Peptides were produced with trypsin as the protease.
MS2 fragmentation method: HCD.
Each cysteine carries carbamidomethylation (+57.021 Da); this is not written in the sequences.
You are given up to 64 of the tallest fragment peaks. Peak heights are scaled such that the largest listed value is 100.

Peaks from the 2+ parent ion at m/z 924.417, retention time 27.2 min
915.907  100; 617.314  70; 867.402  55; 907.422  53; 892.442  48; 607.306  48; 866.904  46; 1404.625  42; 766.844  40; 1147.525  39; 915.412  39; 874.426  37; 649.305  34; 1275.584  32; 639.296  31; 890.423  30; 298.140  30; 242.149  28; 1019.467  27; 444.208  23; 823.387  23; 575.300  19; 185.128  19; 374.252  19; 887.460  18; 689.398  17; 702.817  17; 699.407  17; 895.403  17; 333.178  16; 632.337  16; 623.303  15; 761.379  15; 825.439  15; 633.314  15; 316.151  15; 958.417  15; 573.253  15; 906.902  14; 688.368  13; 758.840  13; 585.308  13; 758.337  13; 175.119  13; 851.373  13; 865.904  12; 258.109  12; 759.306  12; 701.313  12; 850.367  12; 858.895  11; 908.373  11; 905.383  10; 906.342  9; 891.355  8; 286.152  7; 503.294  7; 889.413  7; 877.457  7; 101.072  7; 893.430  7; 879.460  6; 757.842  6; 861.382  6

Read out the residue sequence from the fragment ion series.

The precursor sits at m/z 924.417 with charge 2+, so the neutral mass is 1846.819 Da.

y ions in order from the C-terminus, measured from water plus a proton (19.018):
y? 374.252: +355.234 = a stretch that the mass alone does not identify
y? 503.294: +129.042 = E
y? 632.337: +129.043 = E
y? 761.379: +129.042 = E
y? 890.423: +129.044 = E
y? 1019.467: +129.044 = E
y? 1147.525: +128.058 = Q
y? 1275.584: +128.059 = Q
y? 1404.625: +129.041 = E
Final y -> MH+: 443.20 = a stretch that the mass alone does not identify

b series, read from the N-terminus, starting from a proton (1.007):
b? 316.151: +315.144 = a stretch that the mass alone does not identify
b? 444.208: +128.057 = Q
b? 573.253: +129.045 = E
b? 701.313: +128.060 = Q
b? 958.417: +257.104 = a mass that would fit A + W, or E + Q

What the steps support is {315.144}QEQQEEEEE{355.234}; they leave the rest open.

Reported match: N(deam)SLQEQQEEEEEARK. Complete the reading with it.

315.144 = N(deam)SL (calculated 315.143)
355.234 = ARK (calculated 355.233)
Calculated mass 1846.818 Da; observed 1846.819 Da.

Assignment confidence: secure, 99%
Marked peaks:
ion	m/z
immonium Q	101.072
int. LQ	242.149
int. QE	258.109
b3-H2O	298.140
b3	316.151
y3	374.252
b4	444.208
y4	503.294
b5	573.253
y5	632.337
b6	701.313
y11^2+	702.817
y12-H2O^2+	757.842
y12-NH3^2+	758.337
y12-NH3^2+ iso1	758.840
y6	761.379
y12^2+	766.844
y13^2+	823.387
b14^2+	851.373
y14^2+	866.904
y14^2+ iso1	867.402
y7	890.423
precursor-H2O^2+	915.412
precursor-NH3^2+	915.907
b8	958.417
y8	1019.467
y9	1147.525
y10	1275.584
y11	1404.625